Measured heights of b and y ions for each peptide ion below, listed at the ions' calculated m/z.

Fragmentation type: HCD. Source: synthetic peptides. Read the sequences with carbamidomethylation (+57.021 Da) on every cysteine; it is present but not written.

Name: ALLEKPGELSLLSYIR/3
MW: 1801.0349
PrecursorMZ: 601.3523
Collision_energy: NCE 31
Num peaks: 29
175.119 95 y(1)
185.128 421 b(2)
288.203 49 y(2)
298.213 72 b(3)
326.195 24 y(5)++
419.737 10 b(8)++
427.255 57 b(4)
451.266 215 y(3)
476.279 8 b(9)++
519.795 31 b(10)++
538.298 999 y(4)
555.350 29 b(5)
624.353 193 y(11)++
651.382 996 y(5)
688.401 346 y(12)++
752.922 118 y(13)++
764.466 309 y(6)
809.464 526 y(14)++
838.467 170 b(8)
851.499 402 y(7)
866.006 34 y(15)++
951.551 77 b(9)
964.583 79 y(8)
1038.583 169 b(10)
1093.625 23 y(9)
1150.647 60 y(10)
1151.667 115 b(11)
1247.699 608 y(11)
1375.794 11 y(12)

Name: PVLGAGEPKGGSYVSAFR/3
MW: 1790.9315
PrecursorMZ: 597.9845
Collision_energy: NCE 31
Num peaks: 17
175.119 58 y(1)
197.128 418 b(2)
310.213 74 b(3)
367.234 20 b(4)
480.257 70 y(4)
536.283 40 y(10)++
579.325 46 y(5)
584.809 335 y(11)++
624.335 44 b(7)
677.841 85 y(13)++
713.360 97 y(14)++
741.870 479 y(15)++
798.412 999 y(16)++
847.947 201 y(17)++
943.463 188 y(9)
1071.558 26 y(10)
1168.611 131 y(11)

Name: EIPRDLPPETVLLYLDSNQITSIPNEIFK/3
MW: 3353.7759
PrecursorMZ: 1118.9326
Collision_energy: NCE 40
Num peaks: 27
147.113 161 y(1)
243.134 81 b(2)
294.181 246 y(2)
407.265 137 y(3)
411.229 85 b(7)++
459.756 31 b(8)++
496.288 78 b(4)
524.277 99 b(9)++
536.308 95 y(4)
574.801 160 b(10)++
611.315 221 b(5)
624.335 166 b(11)++
650.351 60 y(5)
680.877 113 b(12)++
724.399 383 b(6)
747.404 999 y(6)
821.452 67 b(7)
860.488 89 y(7)
947.520 76 y(8)
1047.547 148 b(9)
1048.567 139 y(9)
1148.595 100 b(10)
1161.651 32 y(10)
1247.663 132 b(11)
1360.747 136 b(12)
1473.831 88 b(13)
1636.895 56 b(14)

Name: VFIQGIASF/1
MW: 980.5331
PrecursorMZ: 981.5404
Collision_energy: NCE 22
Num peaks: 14
247.144 83 b(2)
253.118 17 y(2)
324.155 18 y(3)
360.228 78 b(3)
437.239 14 y(4)
488.287 243 b(4)
494.261 87 y(5)
545.308 412 b(5)
622.320 371 y(6)
658.392 999 b(6)
729.429 777 b(7)
735.404 197 y(7)
816.461 417 b(8)
882.472 8 y(8)

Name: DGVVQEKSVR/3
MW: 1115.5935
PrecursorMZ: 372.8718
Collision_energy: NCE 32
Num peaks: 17
173.056 153 b(2)
175.119 346 y(1)
245.161 45 y(4)++
272.124 50 b(3)
274.187 89 y(2)
309.682 28 y(5)++
361.219 495 y(3)
373.711 258 y(6)++
378.698 19 b(7)++
423.246 796 y(7)++
472.780 64 y(8)++
489.314 453 y(4)
501.291 53 y(9)++
618.357 999 y(5)
746.416 500 y(6)
756.389 14 b(7)
845.484 101 y(7)

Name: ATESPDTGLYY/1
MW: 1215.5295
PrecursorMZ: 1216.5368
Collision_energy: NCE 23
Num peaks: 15
173.092 6 b(2)
302.135 9 b(3)
345.145 24 y(2)
389.167 34 b(4)
486.219 17 b(5)
601.246 90 b(6)
616.298 62 y(5)
702.294 223 b(7)
731.325 12 y(6)
759.316 190 b(8)
828.377 887 y(7)
872.400 999 b(9)
915.409 303 y(8)
1035.463 901 b(10)
1044.452 67 y(9)

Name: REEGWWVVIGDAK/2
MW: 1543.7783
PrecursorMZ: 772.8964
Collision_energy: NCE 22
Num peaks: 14
147.113 234 y(1)
218.150 999 y(2)
333.177 62 y(3)
390.198 403 y(4)
415.194 86 b(3)
503.282 343 y(5)
521.759 74 b(8)++
602.351 219 y(6)
664.325 79 b(11)++
943.442 357 b(7)
1042.510 395 b(8)
1155.595 308 b(9)
1327.643 790 b(11)
1398.680 182 b(12)

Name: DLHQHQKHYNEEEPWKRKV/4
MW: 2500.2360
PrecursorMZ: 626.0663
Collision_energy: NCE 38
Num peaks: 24
229.118 74 b(2)
246.181 45 y(2)
358.732 64 y(5)++
366.177 514 b(3)
402.282 224 y(3)
407.258 633 y(6)++
444.228 70 b(7)++
494.236 258 b(4)
530.377 657 y(4)
538.939 86 y(12)+++
600.822 77 y(9)++
631.295 119 b(5)
657.844 83 y(10)++
715.832 76 b(11)++
716.457 548 y(5)
739.375 201 y(11)++
759.353 132 b(6)
780.353 108 b(12)++
807.905 134 y(12)++
813.509 999 y(6)
844.874 77 b(13)++
871.952 69 y(13)++
942.552 100 y(7)
1071.595 80 y(8)

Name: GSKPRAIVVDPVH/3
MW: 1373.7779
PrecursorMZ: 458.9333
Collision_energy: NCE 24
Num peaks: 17
156.077 999 y(1)
352.198 410 y(3)
355.719 98 b(7)++
405.253 274 b(8)++
454.787 93 b(9)++
467.225 130 y(4)
503.296 109 y(9)++
512.301 806 b(10)++
551.822 724 y(10)++
560.827 269 b(11)++
566.293 208 y(5)
610.362 299 b(12)++
615.870 130 y(11)++
665.362 79 y(6)
710.431 82 b(7)
809.499 82 b(8)
1023.595 105 b(10)

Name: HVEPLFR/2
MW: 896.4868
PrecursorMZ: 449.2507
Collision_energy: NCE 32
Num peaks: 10
175.119 340 y(1)
237.135 580 b(2)
322.187 28 y(2)
366.177 108 b(3)
463.230 32 b(4)
532.324 745 y(4)
576.314 141 b(5)
661.367 999 y(5)
723.382 24 b(6)
760.435 663 y(6)

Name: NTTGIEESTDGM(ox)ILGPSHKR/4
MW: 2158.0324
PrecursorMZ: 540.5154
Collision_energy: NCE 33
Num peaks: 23
175.119 281 y(1)
216.098 287 b(2)
303.214 56 y(2)
312.682 94 y(5)++
341.193 244 y(6)++
374.167 149 b(4)
397.735 221 y(7)++
443.231 25 y(12)+++
454.277 118 y(8)++
487.251 125 b(5)
527.305 59 y(4)
527.795 70 y(9)++
556.306 390 y(10)++
613.819 390 y(11)++
616.294 89 b(6)
624.358 330 y(5)
664.343 249 y(12)++
681.379 999 y(6)
707.859 190 y(13)++
772.380 83 y(14)++
794.463 491 y(7)
836.902 33 y(15)++
907.547 152 y(8)

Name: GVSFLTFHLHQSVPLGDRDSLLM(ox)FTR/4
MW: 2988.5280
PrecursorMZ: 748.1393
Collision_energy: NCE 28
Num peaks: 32
157.097 334 b(2)
175.119 40 y(1)
244.129 210 b(3)
391.198 51 b(4)
504.282 43 b(5)
512.933 81 y(13)+++
570.303 58 b(10)++
577.803 68 y(9)++
634.333 68 b(11)++
663.339 87 y(17)+++
663.827 35 y(11)++
677.849 104 b(12)++
701.034 32 y(18)+++
720.369 96 y(12)++
727.383 94 b(13)++
746.720 207 y(19)+++
768.896 852 y(13)++
775.909 31 b(14)++
795.743 153 y(20)+++
818.430 86 y(14)++
829.425 772 y(21)+++
861.946 160 y(15)++
867.120 625 y(22)+++
889.457 37 b(8)
905.464 33 b(24)+++
916.143 304 y(23)+++
918.476 39 b(17)++
925.975 104 y(16)++
939.146 57 b(25)+++
945.153 999 y(24)+++
994.505 159 y(17)++
1051.047 52 y(18)++

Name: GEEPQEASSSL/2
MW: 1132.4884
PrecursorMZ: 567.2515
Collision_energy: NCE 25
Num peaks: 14
132.102 598 y(1)
187.071 772 b(2)
219.134 768 y(2)
306.166 293 y(3)
316.114 471 b(3)
393.198 385 y(4)
464.235 509 y(5)
541.225 264 b(5)
593.278 287 y(6)
670.268 531 b(6)
741.305 410 b(7)
818.389 999 y(8)
828.337 320 b(8)
1002.401 399 b(10)

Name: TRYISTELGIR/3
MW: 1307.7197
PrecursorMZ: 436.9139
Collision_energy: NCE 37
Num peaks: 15
175.119 655 y(1)
229.658 18 y(4)++
258.156 326 b(2)
288.203 86 y(2)
311.171 42 b(5)++
345.224 999 y(3)
421.219 359 b(3)
458.309 766 y(4)
534.303 230 b(4)
587.351 297 y(5)
621.336 139 b(5)
688.399 136 y(6)
722.383 83 b(6)
775.431 77 y(7)
851.426 159 b(7)